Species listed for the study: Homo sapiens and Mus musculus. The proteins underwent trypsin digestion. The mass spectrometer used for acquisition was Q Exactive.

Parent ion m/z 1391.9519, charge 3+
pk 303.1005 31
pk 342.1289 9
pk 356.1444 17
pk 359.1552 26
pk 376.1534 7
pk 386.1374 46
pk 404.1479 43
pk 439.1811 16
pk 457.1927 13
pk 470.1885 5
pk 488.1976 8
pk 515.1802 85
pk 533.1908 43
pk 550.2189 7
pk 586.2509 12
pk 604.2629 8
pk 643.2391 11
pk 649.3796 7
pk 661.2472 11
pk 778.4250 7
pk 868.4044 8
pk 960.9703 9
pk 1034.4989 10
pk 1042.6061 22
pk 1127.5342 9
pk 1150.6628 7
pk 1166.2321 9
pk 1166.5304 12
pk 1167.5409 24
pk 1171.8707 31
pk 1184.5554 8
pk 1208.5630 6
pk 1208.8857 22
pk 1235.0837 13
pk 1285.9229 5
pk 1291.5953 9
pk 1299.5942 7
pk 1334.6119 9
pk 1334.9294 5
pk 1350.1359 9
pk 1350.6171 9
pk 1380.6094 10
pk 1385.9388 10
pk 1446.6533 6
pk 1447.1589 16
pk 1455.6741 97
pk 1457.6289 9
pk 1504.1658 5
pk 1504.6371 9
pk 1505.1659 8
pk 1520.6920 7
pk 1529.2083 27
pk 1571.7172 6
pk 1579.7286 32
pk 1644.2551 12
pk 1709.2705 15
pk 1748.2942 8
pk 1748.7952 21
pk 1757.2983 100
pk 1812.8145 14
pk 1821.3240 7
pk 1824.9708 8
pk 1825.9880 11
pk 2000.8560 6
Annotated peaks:
mz,ion
649.38,y5+
778.43,y6+ +E
1167.54,y9+ +MEE
1579.73,y13+
868.40,y14++ +R
960.97,y16++ +GK
1034.50,y17++ +F
1127.53,y19++ +GE
1184.56,y20++ +N
1235.08,y21++ +T
1299.59,y22++ +E
1350.14,y23++ +T
1455.67,y25++ +PN
1529.21,y26++ +F
1644.26,y28++ +ET
1757.30,y30++ +PE
1821.32,y31++ +Q
2000.86,y34++ +ETE
303.10,b2+ +[Acetyl]-ME
404.15,b3+ +T
533.19,b4+ +E
661.25,b5+ +Q
1446.65,b25++
1504.17,b26++ +D
1447.16,y25-NH3++
1520.69,y26-NH3++
1748.29,y30-H2O++
1748.80,y30-NH3++
1812.81,y31-NH3++
386.14,b3-H2O+
515.18,b4-H2O+
643.24,b5-H2O+
376.15,a3+
1385.94,parent-H2O+++
356.14,int. PEE
359.16,int. TEQ
457.19,int. PEET
488.20,int. ETEQ
604.26,int. PEETF
Putative peptide: [Acetyl]-METEQPEETFPNTETNGEFGKRPAEDMEEEQAFKR
Posterior probability: 99%
Other possibilities: n/a
Molecular formula: C176H265N47O67S2
Calculated mass: 4172.8215 Da
Share of listed intensity explained: 75%
Backbone bonds with an ion: 21 of 34
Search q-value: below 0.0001
Observed mass: 4172.834 Da
Residues the ladder does not order: P6-E7, E8-T9, P11-N12, G17-E18, G20-K21, P23-E25, M27-E29, Q31-R35